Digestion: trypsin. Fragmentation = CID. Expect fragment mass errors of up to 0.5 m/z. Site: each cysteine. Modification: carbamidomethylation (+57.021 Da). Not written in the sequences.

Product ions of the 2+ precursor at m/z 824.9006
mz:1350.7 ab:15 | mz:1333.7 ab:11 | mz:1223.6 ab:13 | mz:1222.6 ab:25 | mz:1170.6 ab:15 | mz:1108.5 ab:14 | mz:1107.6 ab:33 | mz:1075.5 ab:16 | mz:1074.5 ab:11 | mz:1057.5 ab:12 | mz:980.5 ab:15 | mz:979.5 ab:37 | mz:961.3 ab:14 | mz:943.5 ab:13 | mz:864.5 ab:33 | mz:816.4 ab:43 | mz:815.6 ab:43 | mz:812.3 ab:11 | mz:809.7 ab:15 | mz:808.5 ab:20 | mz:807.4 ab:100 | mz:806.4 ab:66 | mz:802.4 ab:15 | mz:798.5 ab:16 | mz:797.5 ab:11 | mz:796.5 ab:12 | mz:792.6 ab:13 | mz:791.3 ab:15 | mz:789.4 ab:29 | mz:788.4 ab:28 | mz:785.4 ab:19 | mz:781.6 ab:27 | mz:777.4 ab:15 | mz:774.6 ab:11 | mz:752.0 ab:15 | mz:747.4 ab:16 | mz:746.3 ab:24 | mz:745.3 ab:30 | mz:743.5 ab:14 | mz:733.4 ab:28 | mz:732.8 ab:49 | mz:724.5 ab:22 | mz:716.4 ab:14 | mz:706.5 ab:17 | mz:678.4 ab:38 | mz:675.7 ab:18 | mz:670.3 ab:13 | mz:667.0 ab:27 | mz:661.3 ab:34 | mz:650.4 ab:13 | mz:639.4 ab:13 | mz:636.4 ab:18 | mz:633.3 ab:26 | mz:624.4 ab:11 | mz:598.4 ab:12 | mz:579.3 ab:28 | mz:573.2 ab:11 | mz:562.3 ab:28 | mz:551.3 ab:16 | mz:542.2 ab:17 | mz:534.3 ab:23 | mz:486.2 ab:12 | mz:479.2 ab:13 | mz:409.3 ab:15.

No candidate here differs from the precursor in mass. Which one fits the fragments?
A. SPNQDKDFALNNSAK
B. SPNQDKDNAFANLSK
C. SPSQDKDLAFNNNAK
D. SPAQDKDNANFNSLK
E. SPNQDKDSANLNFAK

Choose E, SPNQDKDSANLNFAK.

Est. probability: 99%
Fragment ions: {"732.8": "y13++", "815.6": "precursor-H2O++", "979.5": "y9", "864.5": "y8", "1107.6": "y10", "781.6": "y14++", "1222.6": "y11", "785.4": "b7", "706.5": "y6", "542.2": "b5", "980.5": "y9 isotope", "777.4": "y7", "409.3": "b4-H2O", "1170.6": "b11", "1350.7": "y12", "1108.5": "y10 isotope", "670.3": "b6", "479.2": "y4", "1223.6": "y11 isotope", "943.5": "b9", "1057.5": "b10"}